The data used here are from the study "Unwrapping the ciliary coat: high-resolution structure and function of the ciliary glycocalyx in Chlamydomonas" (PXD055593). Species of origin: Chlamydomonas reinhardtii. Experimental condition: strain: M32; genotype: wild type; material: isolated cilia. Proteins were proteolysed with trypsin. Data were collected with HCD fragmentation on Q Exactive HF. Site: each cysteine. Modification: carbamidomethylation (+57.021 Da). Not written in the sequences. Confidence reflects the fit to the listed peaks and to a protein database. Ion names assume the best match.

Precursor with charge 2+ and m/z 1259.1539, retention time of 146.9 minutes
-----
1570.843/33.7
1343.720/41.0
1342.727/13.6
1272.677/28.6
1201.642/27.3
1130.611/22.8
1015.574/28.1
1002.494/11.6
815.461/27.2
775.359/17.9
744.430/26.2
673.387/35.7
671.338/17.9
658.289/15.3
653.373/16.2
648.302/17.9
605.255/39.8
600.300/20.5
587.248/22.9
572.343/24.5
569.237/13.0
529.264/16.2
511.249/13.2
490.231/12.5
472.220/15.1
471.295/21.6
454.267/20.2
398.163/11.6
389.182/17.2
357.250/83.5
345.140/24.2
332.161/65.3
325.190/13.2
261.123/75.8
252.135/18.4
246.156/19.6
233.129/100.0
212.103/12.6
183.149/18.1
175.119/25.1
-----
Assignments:
- y3, 357.250
- y4, 471.295
- y5, 572.343
- y6, 673.387
- y7, 744.430
- y8, 815.461
- y10, 1015.574
- y11, 1130.611
- y12, 1201.642
- y13, 1272.677
- y14, 1343.720
- y16, 1570.843
- y4-NH3, 454.267
- b3-H2O, 252.135
- NP internal, 212.103
- PY-CO internal, 233.129
- PY internal, 261.123
- NPL internal, 325.190
- PYA internal, 332.161
- AGTD internal, 345.140
- PYAG internal, 389.182
- PYAGT internal, 490.231
- PYAGTD internal, 605.255
Best hit: ATPYAGTDAVNIAAAN(+0.98)SLAATTNPLK
P(correct): 90%
Lower-ranked matches: -
Calculated monoisotopic mass: 2516.2758 Da
Mass error: +6.9 ppm
Intensity explained: 74%
Cleavages seen: 12 of 25
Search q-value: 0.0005
Observed mass: 2516.293 Da